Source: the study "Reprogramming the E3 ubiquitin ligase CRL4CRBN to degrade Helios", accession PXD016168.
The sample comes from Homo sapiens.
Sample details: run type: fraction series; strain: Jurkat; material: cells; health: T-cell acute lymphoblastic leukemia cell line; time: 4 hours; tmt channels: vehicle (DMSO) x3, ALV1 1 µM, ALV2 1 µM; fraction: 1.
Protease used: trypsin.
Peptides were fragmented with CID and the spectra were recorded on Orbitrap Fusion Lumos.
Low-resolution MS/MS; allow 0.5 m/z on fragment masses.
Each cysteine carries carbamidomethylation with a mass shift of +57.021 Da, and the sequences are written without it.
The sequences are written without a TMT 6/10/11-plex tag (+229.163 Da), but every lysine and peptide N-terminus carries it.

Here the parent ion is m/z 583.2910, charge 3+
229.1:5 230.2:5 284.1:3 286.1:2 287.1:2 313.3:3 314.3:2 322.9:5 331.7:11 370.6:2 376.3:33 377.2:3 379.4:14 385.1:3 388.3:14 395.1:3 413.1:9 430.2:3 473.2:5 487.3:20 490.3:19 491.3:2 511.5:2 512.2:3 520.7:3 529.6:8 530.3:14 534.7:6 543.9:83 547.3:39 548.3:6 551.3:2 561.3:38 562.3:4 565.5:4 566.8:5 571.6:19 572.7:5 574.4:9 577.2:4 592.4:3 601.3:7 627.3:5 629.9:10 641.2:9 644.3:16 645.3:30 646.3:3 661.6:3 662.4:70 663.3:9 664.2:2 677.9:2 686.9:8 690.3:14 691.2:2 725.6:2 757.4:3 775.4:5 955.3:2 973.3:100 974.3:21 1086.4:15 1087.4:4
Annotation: y1 +K at 376.3, y2 +N at 490.3, y3 +G at 547.3, y4 +D at 662.4, y4++ at 331.7, y5 +I at 775.4, y5++ at 388.3, b2 +EA at 430.2, b3 +M at 561.3, b4 +E at 690.3, b7 +D[-18.0106]GE at 973.3, b7++ at 487.3, b8 +I at 1086.4, b8++ at 543.9, b9++ +D at 601.3, b10++ +G at 629.9, y2-NH3 at 473.2, y4-H2O at 644.3, y4-NH3 at 645.3, y5-H2O at 757.4, b7-H2O at 955.3, b8-H2O++ at 534.7, b9-H2O++ at 592.4, b11-H2O++ at 677.9, y1 isotope at 377.2, y2 isotope at 491.3, y3 isotope at 548.3, b3 isotope at 562.3, y4-NH3 isotope at 646.3, y4 isotope at 663.3, b4 isotope at 691.2, b7 isotope at 974.3, b8 isotope at 1087.4
Top hit: EAMED[-18.0106]GEIDGNK
P(correct): 60%
Next best: EAMEDGE[-18.0106]IDGNK, 25%
Same sequence; the site is what is uncertain.
Protein: Nucleolin (NCL, P19338)
Residues: 628-639
Measured neutral mass: 1746.851 Da